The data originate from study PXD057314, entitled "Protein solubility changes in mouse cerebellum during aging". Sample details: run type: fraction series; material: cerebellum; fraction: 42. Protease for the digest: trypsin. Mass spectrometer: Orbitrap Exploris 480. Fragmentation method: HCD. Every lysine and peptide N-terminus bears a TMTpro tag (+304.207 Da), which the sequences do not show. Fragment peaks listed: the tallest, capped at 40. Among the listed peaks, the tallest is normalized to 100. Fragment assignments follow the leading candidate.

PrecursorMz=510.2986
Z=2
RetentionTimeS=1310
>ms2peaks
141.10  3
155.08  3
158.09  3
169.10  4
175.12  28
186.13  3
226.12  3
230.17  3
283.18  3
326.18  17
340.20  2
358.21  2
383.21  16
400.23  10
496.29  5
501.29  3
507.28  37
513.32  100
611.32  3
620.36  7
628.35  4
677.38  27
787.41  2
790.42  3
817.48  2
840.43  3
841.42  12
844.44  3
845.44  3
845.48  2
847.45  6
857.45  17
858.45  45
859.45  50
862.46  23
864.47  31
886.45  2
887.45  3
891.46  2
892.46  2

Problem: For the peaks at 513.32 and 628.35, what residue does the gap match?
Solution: Subtraction gives 115.03, which matches the residue mass of aspartate (D) (115.03).

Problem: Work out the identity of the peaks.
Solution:
175.12  y1
400.23  y4
513.32  y5
628.35  y6
507.28  b2
620.36  b3
677.38  b4
845.48  b6
158.09  y1-NH3
326.18  y3-NH3
383.21  y4-NH3
496.29  y5-NH3
611.32  y6-NH3
817.48  a6
501.29  parent-H2O 2+
141.10  internal PA-CO
155.08  internal GP
169.10  internal PA
226.12  internal GPA

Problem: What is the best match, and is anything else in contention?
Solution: SDIGPAR
Estimated confidence: confident, 99%

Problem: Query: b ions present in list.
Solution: b2, b3, b4 and b6.

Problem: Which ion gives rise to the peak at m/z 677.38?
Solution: m/z 677.38: b4, the first 4 residues (SDIG), charge 1+.